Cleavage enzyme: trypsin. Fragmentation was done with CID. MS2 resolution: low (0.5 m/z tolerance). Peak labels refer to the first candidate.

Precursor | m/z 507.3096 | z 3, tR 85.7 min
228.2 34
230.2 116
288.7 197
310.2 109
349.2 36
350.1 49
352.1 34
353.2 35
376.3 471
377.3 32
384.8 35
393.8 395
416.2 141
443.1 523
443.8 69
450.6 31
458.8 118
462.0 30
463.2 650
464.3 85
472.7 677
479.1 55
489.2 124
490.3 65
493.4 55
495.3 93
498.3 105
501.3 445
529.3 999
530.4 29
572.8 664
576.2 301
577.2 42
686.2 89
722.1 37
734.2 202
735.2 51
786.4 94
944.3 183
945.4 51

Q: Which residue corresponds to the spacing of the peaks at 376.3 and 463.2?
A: The spacing of 86.9 matches serine (S), whose residue mass is 87.0.

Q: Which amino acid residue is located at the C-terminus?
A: Lysine, written K.

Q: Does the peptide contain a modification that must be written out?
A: Yes. Modification entry: a TMT 6/10/11-plex tag on the N-terminus and a TMT 6/10/11-plex tag on K9.

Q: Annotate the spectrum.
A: [(529.3, "b7++"), (472.7, "b6++"), (572.8, "b8++"), (463.2, "y2+"), (376.3, "y1+"), (501.3, "precursor-H2O+++"), (393.8, "y5++"), (576.2, "y3+"), (734.2, "b4+"), (288.7, "y3++"), (944.3, "b6+"), (416.2, "b5++"), (786.4, "y5+"), (464.3, "y2+ isotope"), (735.2, "b4+ isotope"), (945.4, "b6+ isotope"), (384.8, "y5-H2O++"), (377.3, "y1+ isotope")]

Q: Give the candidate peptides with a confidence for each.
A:
#1 [TMT6plex]-DLFEPILSK[TMT6plex] 99%

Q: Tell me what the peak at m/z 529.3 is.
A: The identity of the m/z 529.3 peak is b7++: the first 7 residues (DLFEPIL), charge 2+.

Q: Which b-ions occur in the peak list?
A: b4, b5, b6, b7 and b8.

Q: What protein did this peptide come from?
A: Inositol hexakisphosphate kinase 1 (Ip6k1, Q6PD10), residues 306 to 314.